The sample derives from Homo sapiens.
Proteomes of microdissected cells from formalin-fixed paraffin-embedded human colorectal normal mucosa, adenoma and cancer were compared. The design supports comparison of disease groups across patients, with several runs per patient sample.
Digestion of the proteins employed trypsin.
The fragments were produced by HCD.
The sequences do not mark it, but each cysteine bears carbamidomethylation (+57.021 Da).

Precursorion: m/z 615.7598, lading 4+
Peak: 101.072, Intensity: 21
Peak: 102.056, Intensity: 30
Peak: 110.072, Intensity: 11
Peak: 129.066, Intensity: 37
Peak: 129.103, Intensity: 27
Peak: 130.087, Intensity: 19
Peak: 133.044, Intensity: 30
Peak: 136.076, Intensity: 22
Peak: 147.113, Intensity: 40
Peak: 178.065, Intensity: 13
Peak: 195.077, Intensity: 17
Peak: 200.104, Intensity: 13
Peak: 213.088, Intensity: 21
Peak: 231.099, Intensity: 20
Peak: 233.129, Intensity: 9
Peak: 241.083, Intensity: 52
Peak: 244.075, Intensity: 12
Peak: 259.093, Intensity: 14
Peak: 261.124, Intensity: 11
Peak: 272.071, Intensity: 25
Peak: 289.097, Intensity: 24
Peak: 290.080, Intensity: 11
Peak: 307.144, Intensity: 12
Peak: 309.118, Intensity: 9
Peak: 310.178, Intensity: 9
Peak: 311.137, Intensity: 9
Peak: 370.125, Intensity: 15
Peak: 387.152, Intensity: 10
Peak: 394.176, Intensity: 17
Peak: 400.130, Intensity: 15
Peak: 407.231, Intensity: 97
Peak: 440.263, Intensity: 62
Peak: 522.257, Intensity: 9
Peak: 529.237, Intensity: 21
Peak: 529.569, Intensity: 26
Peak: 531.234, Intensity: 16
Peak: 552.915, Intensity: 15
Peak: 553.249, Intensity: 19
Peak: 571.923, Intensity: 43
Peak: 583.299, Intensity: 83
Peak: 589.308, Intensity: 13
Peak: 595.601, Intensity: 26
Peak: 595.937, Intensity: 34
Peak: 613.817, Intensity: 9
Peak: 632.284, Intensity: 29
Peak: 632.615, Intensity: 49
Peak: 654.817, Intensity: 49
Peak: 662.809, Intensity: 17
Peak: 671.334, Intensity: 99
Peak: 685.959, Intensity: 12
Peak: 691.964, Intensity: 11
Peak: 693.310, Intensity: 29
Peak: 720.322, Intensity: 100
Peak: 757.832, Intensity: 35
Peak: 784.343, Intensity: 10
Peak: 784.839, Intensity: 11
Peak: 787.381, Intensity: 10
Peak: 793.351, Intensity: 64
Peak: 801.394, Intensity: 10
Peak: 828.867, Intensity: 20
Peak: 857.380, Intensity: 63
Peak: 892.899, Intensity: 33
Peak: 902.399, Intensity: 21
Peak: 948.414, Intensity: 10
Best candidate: EEECQAGAAEMREQFYHSCK, firm, 99%
Modifications: only the fixed ones | Molecular formula: C100H150N30O37S3 | Calculated mass: 2458.9940 Da | Error: +6.5 ppm | Protein match: CDK5 regulatory subunit-associated protein 3 (CDK5RAP3, Q96JB5) | Neutral mass: 2459.010 Da
What each peak is: y12 2+ at 793.35, y14 2+ at 857.38, b2-H2O at 241.08, y14 3+ at 571.92, y1 at 147.11, y11 2+ at 757.83, y15 3+ M+1 at 595.94, y15 2+ at 892.90, a1 at 102.06, imm. C(cam) at 133.04, y10 2+ at 693.31, y1-H2O at 129.10, y12 3+ M+1 at 529.57, y15 3+ at 595.60, imm. Y at 136.08, y12 3+ at 529.24, imm. Q at 101.07, y13 2+ at 828.87, a2 at 231.10, y1-NH3 at 130.09, y13 3+ M+1 at 553.25, y3 at 394.18, y4 at 531.23, b3-H2O at 370.13, y13 3+ at 552.92, b2 at 259.09, int AGA at 200.10, y2 at 307.14, y12-NH3 2+ at 784.84, imm. H at 110.07, y12-H2O 2+ at 784.34, y16-NH3 2+ at 948.41